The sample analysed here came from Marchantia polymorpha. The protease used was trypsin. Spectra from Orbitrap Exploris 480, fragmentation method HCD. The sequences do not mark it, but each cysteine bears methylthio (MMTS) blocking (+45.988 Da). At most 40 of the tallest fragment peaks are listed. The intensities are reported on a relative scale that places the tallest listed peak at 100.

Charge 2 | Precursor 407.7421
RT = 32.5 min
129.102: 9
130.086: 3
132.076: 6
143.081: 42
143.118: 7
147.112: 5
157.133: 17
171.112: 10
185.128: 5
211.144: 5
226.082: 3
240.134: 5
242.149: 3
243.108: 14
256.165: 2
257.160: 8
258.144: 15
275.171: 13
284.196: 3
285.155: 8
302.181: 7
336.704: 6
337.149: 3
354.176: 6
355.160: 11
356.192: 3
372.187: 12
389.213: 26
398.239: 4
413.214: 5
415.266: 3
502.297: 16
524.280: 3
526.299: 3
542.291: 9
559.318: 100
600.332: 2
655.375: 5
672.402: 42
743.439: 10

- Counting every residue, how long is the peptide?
  8 residues long.

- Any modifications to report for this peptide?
  No modifications to list.

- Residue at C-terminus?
  Lysine, symbol K.

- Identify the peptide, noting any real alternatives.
  AALGLNQK
How sure: almost certain
Alternative assignments: none

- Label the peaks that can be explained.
  y1 147.112
y2 275.171
y3 389.213
y4 502.297
y5 559.318
y6 672.402
y6²⁺ 336.704
y7 743.439
b2 143.081
b3 256.165
y1-H2O 129.102
y1-NH3 130.086
y2-H2O 257.160
y2-NH3 258.144
y3-NH3 372.187
y5-NH3 542.291
y6-NH3 655.375
internal LG-CO 143.118
internal AL-CO 157.133
internal LG 171.112
internal AL 185.128
internal ALG 242.149
internal NQ 243.108
internal LGL 284.196
internal GLN 285.155
internal LNQ 356.192
internal LGLN 398.239
internal GLNQ 413.214

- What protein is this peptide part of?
  Uncharacterized protein (AXG93_424s1050, A0A176WDR9), residues 192 to 199.

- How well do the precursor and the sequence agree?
  The theoretical value, m/z 407.7427, yields a relative error of -1.5 ppm.

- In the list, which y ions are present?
  y1, y2, y3, y4, y5, y6 and y7.

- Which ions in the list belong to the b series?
  b2 and b3.